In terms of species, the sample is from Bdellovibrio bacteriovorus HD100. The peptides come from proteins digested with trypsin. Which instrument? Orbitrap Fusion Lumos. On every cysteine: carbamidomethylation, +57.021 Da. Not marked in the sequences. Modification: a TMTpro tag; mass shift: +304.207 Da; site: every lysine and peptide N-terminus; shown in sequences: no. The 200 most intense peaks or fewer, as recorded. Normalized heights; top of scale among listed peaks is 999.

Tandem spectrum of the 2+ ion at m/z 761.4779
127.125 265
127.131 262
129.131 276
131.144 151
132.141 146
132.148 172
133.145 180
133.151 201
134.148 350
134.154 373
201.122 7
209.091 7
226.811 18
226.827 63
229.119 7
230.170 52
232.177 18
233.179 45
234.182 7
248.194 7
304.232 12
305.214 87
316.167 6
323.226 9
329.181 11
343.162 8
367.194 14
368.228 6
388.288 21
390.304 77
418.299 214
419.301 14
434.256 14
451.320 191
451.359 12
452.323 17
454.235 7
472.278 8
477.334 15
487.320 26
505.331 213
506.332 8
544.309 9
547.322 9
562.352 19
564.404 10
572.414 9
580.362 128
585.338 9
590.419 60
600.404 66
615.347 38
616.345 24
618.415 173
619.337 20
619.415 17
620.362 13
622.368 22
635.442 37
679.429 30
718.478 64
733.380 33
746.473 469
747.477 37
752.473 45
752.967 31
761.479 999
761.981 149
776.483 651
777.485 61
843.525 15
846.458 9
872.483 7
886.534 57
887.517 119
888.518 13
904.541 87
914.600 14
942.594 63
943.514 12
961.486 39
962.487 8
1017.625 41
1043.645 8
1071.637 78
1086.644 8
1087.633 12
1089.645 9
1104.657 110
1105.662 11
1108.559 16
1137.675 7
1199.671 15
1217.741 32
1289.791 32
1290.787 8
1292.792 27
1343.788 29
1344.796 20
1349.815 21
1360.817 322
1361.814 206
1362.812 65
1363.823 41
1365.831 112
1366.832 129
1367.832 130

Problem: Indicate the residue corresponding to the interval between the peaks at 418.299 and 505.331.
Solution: A residue mass of 87.032, that of serine (S), matches the observed gap of 87.032.

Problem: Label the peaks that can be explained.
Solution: y1 +K at 451.320, y2 +E at 580.362, y3 +V at 679.429, y4 +P at 776.483, y5 +Q at 904.541, y6 +I at 1017.625, y7 +S at 1104.657, b1 +L at 418.299, b2 +S at 505.331, b3 +I at 618.415, b4 +Q at 746.473, b5 +P at 843.525, b6 +V at 942.594, b7 +E at 1071.637, y2-H2O at 562.352, y5-H2O at 886.534, y5-NH3 at 887.517, y7-H2O at 1086.644, y7-NH3 at 1087.633, b2-H2O at 487.320, b3-H2O at 600.404, a1 at 390.304, a2 at 477.334, a3 at 590.419, a4 at 718.478, a6 at 914.600, a7 at 1043.645, prec-H2O(2+) at 752.473, prec(2+) at 761.479, SI internal at 201.122, VE internal at 229.119, SIQ internal at 329.181, tag ion at 305.214, tag reporter at 127.125, tag reporter at 127.131, tag reporter at 129.131, tag reporter at 131.144, tag reporter at 132.141, tag reporter at 132.148, tag reporter at 133.145, tag reporter at 133.151, tag reporter at 134.148, tag reporter at 134.154, b1+i at 419.301, y1+i at 452.323, b2+i at 506.332, b3+i at 619.415, b4+i at 747.477, prec(2+)+i at 761.981, y4+i at 777.485, y5-NH3+i at 888.518, y7+i at 1105.662

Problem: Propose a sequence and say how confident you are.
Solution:
- LSIQPVEK [0.99]

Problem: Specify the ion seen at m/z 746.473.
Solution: The m/z 746.473 peak is b4, meaning the first 4 residues (LSIQ), charge 1+.